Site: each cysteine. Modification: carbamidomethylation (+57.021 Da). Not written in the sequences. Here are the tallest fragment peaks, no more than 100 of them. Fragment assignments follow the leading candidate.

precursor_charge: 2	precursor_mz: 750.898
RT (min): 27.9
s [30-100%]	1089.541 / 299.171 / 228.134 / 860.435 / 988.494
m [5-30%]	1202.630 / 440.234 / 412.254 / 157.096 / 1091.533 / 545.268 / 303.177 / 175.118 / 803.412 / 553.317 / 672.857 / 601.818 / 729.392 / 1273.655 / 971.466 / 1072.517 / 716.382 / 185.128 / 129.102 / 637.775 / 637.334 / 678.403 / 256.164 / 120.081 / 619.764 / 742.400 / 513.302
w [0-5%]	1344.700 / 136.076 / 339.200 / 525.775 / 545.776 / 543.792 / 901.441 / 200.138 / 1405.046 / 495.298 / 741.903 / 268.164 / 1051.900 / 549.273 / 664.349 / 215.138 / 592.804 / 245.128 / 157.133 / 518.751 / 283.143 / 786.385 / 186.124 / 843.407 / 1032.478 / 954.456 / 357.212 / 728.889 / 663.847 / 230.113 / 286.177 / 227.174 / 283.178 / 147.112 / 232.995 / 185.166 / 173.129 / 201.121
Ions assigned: y1 +R 175.12 | y2 +Q 303.18 | y3 +H 440.23 | y4 +L 553.32 | y5 +Y 716.38 | y6 +S 803.41 | y7 +G 860.44 | y8 +Q 988.49 | y9 +T 1089.54 | y10 +L 1202.63 | y10++ 601.82 | y11 +A 1273.66 | y11++ 637.33 | y12 +A 1344.70 | y12++ 672.86 | b1 +[Carbamyl]-L 157.10 | b2 +A 228.13 | b3 +A 299.17 | b4 +L 412.25 | b5 +T 513.30 | b12++ 663.85 | y6-NH3 786.39 | y7-NH3 843.41 | y8-NH3 971.47 | y9-NH3 1072.52 | y10-H2O++ 592.80 | a1 129.10 | a2 200.14 | int. AL-CO 157.13 | int. AL 185.13 | int. LT 215.14 | int. TQ 230.11 | int. AAL 256.16 | int. ALT-H2O 268.16 | int. ALT 286.18 | int. AALT 357.21 | immonium Y 136.08 | b12++ isotope 664.35
Possible peptides: {"[Carbamyl]-LAALTQGSYLHQR": "secure, 99%"}
Modifications: carbamylation on the N-terminus; Intensity explained: 82%; Backbone bonds with an ion: 12 of 12; Source protein: Telomere length regulation protein TEL2 homolog (TELO2, Q9Y4R8); Protein positions: 238-250

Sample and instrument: In terms of species, the sample is from Homo sapiens. Sample conditions: run type: fraction series; strain: HEK293; material: cells; fraction: 21. enzyme=trypsin. MS2 fragmentation method: HCD.